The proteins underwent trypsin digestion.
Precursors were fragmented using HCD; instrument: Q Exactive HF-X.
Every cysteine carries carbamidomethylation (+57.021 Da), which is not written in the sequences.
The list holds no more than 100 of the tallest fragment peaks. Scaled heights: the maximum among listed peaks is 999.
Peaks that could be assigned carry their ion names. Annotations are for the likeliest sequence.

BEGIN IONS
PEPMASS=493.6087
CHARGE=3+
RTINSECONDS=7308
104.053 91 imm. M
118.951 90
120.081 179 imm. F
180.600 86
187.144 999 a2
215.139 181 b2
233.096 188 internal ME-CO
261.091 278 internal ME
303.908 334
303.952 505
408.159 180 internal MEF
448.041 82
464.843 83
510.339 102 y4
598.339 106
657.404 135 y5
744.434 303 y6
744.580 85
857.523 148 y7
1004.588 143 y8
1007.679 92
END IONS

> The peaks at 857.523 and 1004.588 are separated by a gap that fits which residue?
The peaks are 147.065 apart, matching phenylalanine (F) with residue mass 147.068.

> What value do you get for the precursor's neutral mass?
The neutral mass is 1477.804 Da, from (m/z − 1.00728) × 3.

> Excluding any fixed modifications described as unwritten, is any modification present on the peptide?
No reportable modification.

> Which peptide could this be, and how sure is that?
TIMEFLSFLHLK 0.99

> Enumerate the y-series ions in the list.
y4, y5, y6, y7 and y8.

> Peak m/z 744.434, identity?
Assignment for m/z 744.434: y6, i.e. the last 6 residues (SFLHLK), charge 1+.